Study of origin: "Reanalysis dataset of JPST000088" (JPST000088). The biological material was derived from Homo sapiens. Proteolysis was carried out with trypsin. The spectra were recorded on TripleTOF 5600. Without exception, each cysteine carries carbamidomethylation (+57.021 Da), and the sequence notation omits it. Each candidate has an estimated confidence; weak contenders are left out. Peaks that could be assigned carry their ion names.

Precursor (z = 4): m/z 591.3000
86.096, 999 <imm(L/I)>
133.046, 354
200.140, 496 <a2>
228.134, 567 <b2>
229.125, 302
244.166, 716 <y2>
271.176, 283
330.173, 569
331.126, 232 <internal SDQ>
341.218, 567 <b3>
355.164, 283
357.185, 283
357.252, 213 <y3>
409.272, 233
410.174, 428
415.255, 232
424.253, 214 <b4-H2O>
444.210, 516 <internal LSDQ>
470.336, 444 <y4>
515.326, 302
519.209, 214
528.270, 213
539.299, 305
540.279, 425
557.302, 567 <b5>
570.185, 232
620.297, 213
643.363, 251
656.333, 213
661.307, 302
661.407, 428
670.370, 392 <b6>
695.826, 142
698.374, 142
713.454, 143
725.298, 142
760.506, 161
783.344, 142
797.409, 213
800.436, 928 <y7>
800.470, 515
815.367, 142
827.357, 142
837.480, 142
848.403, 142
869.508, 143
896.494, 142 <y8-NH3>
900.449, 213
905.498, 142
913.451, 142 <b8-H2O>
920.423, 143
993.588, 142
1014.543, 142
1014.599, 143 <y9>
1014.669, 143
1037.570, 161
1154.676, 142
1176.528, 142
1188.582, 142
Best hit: NLITDICTEQCTLSDQLLPK
Confidence: 90%
Elemental formula: C99H168N26O36S2
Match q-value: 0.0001
Measured neutral mass: 2361.171 Da
Order not fixed by the main ion series: N1-L2, T4-D5, C7-C11, T12-L13, S14-Q16, P19-K20